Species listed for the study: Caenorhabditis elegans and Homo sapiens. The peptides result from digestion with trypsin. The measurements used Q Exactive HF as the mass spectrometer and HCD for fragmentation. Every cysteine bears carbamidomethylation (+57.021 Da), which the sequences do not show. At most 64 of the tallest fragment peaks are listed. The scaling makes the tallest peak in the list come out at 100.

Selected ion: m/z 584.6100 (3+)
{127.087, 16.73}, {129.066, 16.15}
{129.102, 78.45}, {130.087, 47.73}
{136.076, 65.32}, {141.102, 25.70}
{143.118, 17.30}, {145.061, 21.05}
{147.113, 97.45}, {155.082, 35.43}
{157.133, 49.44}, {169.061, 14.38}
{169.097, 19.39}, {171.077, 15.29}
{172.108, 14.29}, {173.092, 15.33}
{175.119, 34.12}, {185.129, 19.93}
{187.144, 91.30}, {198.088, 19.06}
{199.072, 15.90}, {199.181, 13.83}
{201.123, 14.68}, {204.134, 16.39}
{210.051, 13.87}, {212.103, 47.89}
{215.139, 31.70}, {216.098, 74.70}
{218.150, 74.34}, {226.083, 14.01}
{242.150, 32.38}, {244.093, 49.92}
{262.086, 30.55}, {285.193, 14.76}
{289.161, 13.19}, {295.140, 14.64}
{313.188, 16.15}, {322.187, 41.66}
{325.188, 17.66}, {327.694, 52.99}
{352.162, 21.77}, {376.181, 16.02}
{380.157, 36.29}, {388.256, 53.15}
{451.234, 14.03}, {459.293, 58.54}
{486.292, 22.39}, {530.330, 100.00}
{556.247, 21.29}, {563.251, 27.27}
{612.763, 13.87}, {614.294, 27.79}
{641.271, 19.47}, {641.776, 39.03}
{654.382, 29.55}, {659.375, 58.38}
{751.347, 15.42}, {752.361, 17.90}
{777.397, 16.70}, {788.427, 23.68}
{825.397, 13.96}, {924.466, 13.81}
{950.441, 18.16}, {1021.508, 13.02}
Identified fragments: {"y1": 147.11, "y2": 218.15, "y4": 388.26, "y5": 459.29, "y6": 530.33, "y7": 659.38, "b2": 215.14, "b5": 563.25, "y1-18": 129.10, "y1-17": 130.09, "y2-17": 201.12, "a2": 187.14, "int. AGL": 242.15, "int. AAGL": 313.19}
Rank 1: TLM[Oxidation]NSADTNEEAAGLAK
How sure: almost certain, 99%
Chemical formula: C70H118N20O30S
Theoretical neutral mass: 1750.8043 Da
Precursor error: +2.2 ppm
Matched intensity: 39%
From protein: Endoplasmic reticulum transmembrane protein (4D656, G5EBI0)
Location: 147-163